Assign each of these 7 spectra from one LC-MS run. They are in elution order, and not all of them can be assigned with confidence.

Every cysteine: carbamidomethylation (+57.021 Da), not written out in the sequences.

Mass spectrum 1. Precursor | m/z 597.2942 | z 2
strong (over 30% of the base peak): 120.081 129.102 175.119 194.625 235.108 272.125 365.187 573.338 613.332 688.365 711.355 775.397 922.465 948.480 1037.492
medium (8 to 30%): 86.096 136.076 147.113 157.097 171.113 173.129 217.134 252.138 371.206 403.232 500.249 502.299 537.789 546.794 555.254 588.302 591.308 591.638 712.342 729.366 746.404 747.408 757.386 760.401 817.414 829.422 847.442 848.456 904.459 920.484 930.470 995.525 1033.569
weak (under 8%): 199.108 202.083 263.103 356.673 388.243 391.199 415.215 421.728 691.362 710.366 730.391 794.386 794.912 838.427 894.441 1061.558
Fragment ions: 175.12 is y1, 403.23 is y3, 502.30 is y4, 573.34 is y5, 688.37 is y6, 775.40 is y7, 922.47 is y8, 1037.49 is y9, 157.10 is b2, 272.13 is b3, 757.39 is y7-18, 904.46 is y8-18, 129.10 is a2, 171.11 is internal AV, 235.11 is internal FS, 263.10 is internal DF, 86.10 is L/I immonium, 120.08 is F immonium
Leading candidate: GVDFSN[+0.9840]AVLDR
Assignment confidence: high
Runners-up: n/a
Taxon: Pisum sativum
Residues the ladder does not order: G1-V2, L9-D10

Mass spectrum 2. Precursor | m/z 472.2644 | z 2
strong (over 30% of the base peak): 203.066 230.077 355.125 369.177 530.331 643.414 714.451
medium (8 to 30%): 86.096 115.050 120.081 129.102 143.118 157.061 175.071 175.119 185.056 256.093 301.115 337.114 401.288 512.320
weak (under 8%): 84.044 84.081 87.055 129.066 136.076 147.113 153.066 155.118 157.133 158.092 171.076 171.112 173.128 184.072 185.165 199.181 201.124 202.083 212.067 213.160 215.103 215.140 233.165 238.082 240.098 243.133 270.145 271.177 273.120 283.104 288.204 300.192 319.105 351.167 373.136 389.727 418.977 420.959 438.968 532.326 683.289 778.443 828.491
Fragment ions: 175.12 is y1, 288.20 is y2, 401.29 is y3, 530.33 is y4, 643.41 is y5, 714.45 is y6, 828.49 is y7, 230.08 is b2, 301.12 is b3, 158.09 is y1-17, 271.18 is y2-17, 512.32 is y4-18, 212.07 is b2-18, 283.10 is b3-18, 202.08 is a2, 273.12 is a3, 215.14 is internal IE-28, 243.13 is internal IE, 84.04 is E-18 immonium, 86.10 is L/I immonium, 87.06 is N immonium
Leading candidate: N[+0.9840]NAIELIR
Assignment confidence: medium
Runners-up: NN[+0.9840]AIELIR (very low)
Localization is not certain.
Taxon: Pisum sativum

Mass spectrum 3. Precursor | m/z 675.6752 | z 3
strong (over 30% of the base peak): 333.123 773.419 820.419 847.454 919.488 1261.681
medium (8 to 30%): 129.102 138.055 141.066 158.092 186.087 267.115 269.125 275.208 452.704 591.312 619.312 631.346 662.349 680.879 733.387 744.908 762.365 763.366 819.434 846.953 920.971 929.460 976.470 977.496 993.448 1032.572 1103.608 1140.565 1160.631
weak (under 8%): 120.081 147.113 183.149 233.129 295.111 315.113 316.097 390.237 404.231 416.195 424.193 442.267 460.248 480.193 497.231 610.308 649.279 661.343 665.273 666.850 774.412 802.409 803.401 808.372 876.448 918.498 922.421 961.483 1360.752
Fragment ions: 147.11 is y1, 275.21 is y2, 390.24 is y3, 591.31 is y5, 662.35 is y6, 733.39 is y7, 820.42 is y8, 919.49 is y9, 460.25 is y9^2+, 1032.57 is y10, 1103.61 is y11, 1160.63 is y12, 1261.68 is y13, 631.35 is y13^2+, 1360.75 is y14, 680.88 is y14^2+, 744.91 is y16^2+, 773.42 is y17^2+, 846.95 is y18^2+, 186.09 is b2, 333.12 is b3, 480.19 is b4, 665.27 is b7, 922.42 is b10, 993.45 is b11, 129.10 is y1-18, 802.41 is y8-18, 269.13 is b3-64, 315.11 is b3-18, 316.10 is b3-17, 416.20 is b4-64, 158.09 is a2, 267.12 is internal M[+15.9949]F-28, 295.11 is internal M[+15.9949]F, 120.08 is F immonium, 847.45 is y18^2+ iso1
Leading candidate: NAM[+15.9949]FGGAVTGALVSAASNN[+0.9840]KK
Assignment confidence: fairly high
Runners-up: n/a
Taxon: Pisum sativum
Residues the ladder does not order: N1-A2, G6-A7, S17-N18

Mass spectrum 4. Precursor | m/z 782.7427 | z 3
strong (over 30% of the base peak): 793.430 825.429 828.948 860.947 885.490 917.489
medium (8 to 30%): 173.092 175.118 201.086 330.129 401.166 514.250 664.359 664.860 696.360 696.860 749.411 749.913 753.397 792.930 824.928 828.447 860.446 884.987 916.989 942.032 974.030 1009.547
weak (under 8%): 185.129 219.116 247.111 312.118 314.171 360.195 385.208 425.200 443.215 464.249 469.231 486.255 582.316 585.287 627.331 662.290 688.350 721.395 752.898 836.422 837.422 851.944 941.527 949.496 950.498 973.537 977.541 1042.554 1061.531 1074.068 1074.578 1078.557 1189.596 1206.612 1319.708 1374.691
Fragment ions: 175.12 is y1, 662.29 is y6, 696.36 is y12^2+, 752.90 is y13^2+, 824.93 is y15^2+, 860.45 is y16^2+, 916.99 is y17^2+, 973.54 is y18^2+, 201.09 is b2, 330.13 is b3, 401.17 is b4, 514.25 is b5, 627.33 is b6, 1374.69 is y12-17, 664.36 is y12-64^2+, 792.93 is y15-64^2+, 828.45 is y16-64^2+, 851.94 is y16-17^2+, 884.99 is y17-64^2+, 941.53 is y18-64^2+, 312.12 is b3-18, 173.09 is a2, 486.26 is a5, 314.17 is internal EAL, 443.22 is internal EEAL, 664.86 is y12-64^2+ iso1
Leading candidate: AEEALLASGIPYTIVRPGGM[+15.9949]ER
Assignment confidence: fairly high
Runners-up: n/a
Residues the ladder does not order: A1-E2, S8-G9, P11-R16, P17-E21

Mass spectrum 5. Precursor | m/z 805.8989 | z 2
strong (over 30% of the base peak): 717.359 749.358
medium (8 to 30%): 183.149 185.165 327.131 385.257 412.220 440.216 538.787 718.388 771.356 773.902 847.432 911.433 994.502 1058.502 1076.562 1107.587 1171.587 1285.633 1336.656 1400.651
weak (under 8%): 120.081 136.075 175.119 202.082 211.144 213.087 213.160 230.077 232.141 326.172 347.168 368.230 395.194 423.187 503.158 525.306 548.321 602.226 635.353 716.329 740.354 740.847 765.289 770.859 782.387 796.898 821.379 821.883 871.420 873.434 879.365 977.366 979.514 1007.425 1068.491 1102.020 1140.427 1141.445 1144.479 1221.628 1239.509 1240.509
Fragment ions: 175.12 is y1, 385.26 is y3, 548.32 is y4, 635.35 is y5, 782.39 is y6, 911.43 is y7, 1058.50 is y8, 1171.59 is y9, 1285.63 is y10, 1400.65 is y11, 749.36 is y12^2+, 211.14 is b2, 326.17 is b3, 440.22 is b4, 368.23 is y3-17, 718.39 is y6-64, 847.43 is y7-64, 994.50 is y8-64, 1107.59 is y9-64, 1221.63 is y10-64, 1336.66 is y11-64, 717.36 is y12-64^2+, 740.35 is y12-18^2+, 740.85 is y12-17^2+, 423.19 is b4-17, 183.15 is a2, 412.22 is a4, 773.90 is precursor-64^2+, 796.90 is precursor-18^2+, 202.08 is internal N[+0.9840]N-28, 213.09 is internal PN[+0.9840], 230.08 is internal N[+0.9840]N, 327.13 is internal PN[+0.9840]N, 716.33 is internal PN[+0.9840]NIFE, 120.08 is F immonium, 136.08 is Y immonium
Leading candidate: LPN[+0.9840]NIFEM[+15.9949]SYPLR
Assignment confidence: high
Runners-up: n/a
Taxon: Pisum sativum
Residues the ladder does not order: P11-L12

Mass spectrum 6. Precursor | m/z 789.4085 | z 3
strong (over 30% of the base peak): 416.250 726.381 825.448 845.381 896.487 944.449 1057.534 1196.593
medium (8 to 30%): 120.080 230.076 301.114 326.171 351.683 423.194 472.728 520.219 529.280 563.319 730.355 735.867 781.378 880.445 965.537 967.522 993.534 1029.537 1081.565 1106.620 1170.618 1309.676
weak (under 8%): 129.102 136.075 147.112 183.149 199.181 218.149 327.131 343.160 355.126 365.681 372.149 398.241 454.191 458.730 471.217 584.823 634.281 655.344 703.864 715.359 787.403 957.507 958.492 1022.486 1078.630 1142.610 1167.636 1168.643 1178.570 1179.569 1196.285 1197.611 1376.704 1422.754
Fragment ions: 147.11 is y1, 218.15 is y2, 416.25 is y4, 563.32 is y5, 726.38 is y6, 825.45 is y7, 896.49 is y8, 967.52 is y9, 1081.57 is y10, 1196.59 is y11, 1309.68 is y12, 655.34 is y12^2+, 1422.75 is y13, 520.22 is b4, 730.36 is b6, 365.68 is b6^2+, 845.38 is b7, 423.19 is b7^2+, 944.45 is b8, 472.73 is b8^2+, 1057.53 is b9, 1170.62 is b10, 735.87 is b13^2+, 129.10 is y1-18, 398.24 is y4-18, 1179.57 is y11-17, 781.38 is b7-64, 993.53 is b9-64, 1106.62 is b10-64, 1029.54 is a9, 230.08 is internal N[+0.9840]N, 301.11 is internal N[+0.9840]NA, 326.17 is internal PLD, 343.16 is internal IN[+0.9840]N, 372.15 is internal N[+0.9840]NAA, 120.08 is F immonium, 136.08 is Y immonium
Leading candidate: RSEM[+15.9949]PLDVLIN[+0.9840]NAAVYFPTAK
Assignment confidence: fairly high
Runners-up: n/a
Residues the ladder does not order: R1-M4, P5-L6, P18-T19

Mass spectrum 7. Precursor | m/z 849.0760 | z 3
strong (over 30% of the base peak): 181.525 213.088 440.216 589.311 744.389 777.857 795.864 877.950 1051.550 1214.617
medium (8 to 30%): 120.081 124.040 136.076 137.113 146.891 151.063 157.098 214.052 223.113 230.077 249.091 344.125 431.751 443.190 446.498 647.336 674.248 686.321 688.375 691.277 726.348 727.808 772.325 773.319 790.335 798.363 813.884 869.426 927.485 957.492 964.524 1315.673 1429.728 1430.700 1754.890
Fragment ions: 589.31 is y5, 688.38 is y6, 964.52 is y8, 1051.55 is y9, 1214.62 is y10, 1315.67 is y11, 1429.73 is y12, 1754.89 is y15, 877.95 is y15^2+, 927.49 is y16^2+, 249.09 is b2, 691.28 is b7, 790.34 is b8, 869.43 is y15-17^2+, 674.25 is b7-17, 726.35 is b8-64, 772.33 is b8-18, 773.32 is b8-17, 157.10 is internal GV, 213.09 is internal PD, 230.08 is internal ND, 440.22 is internal PDIN, 120.08 is F immonium, 136.08 is Y immonium
Leading candidate: TM[+15.9949]NDGGVVPDINTYSYLVHTFGK picked at isotope +1
Assignment confidence: fairly high
Runners-up: n/a
Taxon: Pisum sativum
Residues the ladder does not order: T1-M2, N3-V7, P9-I11, Y16-L17, H19-K23

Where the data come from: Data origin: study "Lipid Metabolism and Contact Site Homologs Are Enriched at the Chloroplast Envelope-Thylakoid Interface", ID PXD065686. The sample is from Lathyrus oleraceus. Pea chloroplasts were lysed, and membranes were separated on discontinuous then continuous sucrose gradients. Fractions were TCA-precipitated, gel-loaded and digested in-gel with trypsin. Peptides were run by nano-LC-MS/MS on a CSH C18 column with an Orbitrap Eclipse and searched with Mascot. Experimental condition: material: chloroplast membrane fraction; extract: sucrose gradient membrane fraction, in-gel tryptic digest. The peptides come from proteins digested with trypsin. The instrument was Orbitrap Eclipse.